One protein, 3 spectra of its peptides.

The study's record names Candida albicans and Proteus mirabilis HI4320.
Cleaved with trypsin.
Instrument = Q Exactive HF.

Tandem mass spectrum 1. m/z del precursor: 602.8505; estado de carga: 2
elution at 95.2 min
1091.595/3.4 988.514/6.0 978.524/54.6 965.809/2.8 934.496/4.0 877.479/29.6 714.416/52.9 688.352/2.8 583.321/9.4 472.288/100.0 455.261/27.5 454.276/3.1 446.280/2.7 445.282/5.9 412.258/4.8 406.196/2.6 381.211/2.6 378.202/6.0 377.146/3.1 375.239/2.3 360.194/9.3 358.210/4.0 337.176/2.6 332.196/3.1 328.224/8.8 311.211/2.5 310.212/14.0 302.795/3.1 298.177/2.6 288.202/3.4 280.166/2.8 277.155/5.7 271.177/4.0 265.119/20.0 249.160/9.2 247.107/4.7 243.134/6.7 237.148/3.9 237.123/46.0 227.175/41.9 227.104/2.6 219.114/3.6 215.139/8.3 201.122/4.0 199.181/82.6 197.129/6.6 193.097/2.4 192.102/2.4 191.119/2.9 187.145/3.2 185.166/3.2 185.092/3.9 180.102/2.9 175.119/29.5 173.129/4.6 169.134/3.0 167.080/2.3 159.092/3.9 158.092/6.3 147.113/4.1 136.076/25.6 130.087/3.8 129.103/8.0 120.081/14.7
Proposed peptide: LLTYLEPSLR
Reliability: high
Next best: nothing close
Interpreted peaks:
y1 +R	175.12
y2 +L	288.20
y3 +S	375.24
y4 +P	472.29
y6 +LE	714.42
y7 +Y	877.48
y8 +T	978.52
b2 +LL	227.18
b3 +T	328.22
y1-NH3	158.09
y2-NH3	271.18
y3-NH3	358.21
y4-H2O	454.28
y4-NH3	455.26
y5-H2O	583.32
b3-H2O	310.21
a2	199.18
int(PS-H2O)	167.08
int(SL-CO)	173.13
int(PS)	185.09
int(LT-CO)	187.15
int(LT-H2O)	197.13
int(SL)	201.12
int(LT)	215.14
int(EP)	227.10
int(TY-CO)	237.12
int(LE)	243.13
int(TY-H2O)	247.11
int(YL-CO)	249.16
int(TY)	265.12
int(YL)	277.16
int(PSL-H2O)	280.17
int(PSL)	298.18
int(LTY-H2O)	360.19
int(LTY)	378.20
int(YLE)	406.20
immonium Y	136.08

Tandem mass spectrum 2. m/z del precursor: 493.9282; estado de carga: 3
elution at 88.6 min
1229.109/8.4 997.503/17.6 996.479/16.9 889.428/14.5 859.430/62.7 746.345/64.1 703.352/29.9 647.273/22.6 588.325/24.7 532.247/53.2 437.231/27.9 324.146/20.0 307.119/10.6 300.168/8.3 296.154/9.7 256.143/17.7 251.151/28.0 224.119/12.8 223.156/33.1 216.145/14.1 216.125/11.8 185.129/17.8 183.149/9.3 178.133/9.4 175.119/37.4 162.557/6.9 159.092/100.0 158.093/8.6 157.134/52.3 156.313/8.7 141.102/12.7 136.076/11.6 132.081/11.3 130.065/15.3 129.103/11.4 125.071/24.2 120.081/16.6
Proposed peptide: LALWHLVDNNER
Reliability: high
Next best: nothing close
Interpreted peaks:
y1 +R	175.12
y4 +NNE	532.25
y5 +D	647.27
y5++	324.15
y6 +V	746.35
y7 +L	859.43
y8 +H	996.48
b2 +LA	185.13
y1-NH3	158.09
a2	157.13
int(HL-CO)	223.16
int(HL)	251.15
int(LW)	300.17
int(LWH)	437.23
immonium W	159.09

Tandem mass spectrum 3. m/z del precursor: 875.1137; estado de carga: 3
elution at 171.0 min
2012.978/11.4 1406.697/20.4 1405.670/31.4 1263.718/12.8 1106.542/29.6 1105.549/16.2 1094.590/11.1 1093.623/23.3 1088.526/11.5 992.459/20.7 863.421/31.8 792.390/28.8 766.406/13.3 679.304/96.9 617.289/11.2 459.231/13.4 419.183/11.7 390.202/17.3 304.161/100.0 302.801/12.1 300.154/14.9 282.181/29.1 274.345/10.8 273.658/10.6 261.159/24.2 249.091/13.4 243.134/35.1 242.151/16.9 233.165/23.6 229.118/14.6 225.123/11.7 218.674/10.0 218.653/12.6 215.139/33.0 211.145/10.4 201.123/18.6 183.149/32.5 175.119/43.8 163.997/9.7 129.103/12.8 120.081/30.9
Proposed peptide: ELLQDLHAADIADILEALPYDER
Reliability: high
Next best: nothing close
Interpreted peaks:
y1 +R	175.12
y2 +E	304.16
y3 +D	419.18
y5 +PY	679.30
y6 +L	792.39
y7 +A	863.42
y8 +E	992.46
y9 +L	1105.55
b2 +EL	243.13
b10	1106.54
b13 +IAD	1405.67
b2-H2O	225.12
b10-H2O	1088.53
a2	215.14
int(LP-CO)	183.15
int(DL-CO)	201.12
int(LP)	211.15
int(DL)	229.12
int(LQ)	242.15
int(ALP)	282.18
int(ADI)	300.15

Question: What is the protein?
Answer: Magnesium transporter MgtE (PMI1580, B4EY94, Proteus mirabilis).

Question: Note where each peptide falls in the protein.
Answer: ELLQDLHAADIADILEALPYDER (66-88), LALWHLVDNNER (89-100), LLTYLEPSLR (151-160).

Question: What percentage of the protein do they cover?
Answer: 45 of its 487 residues (9%).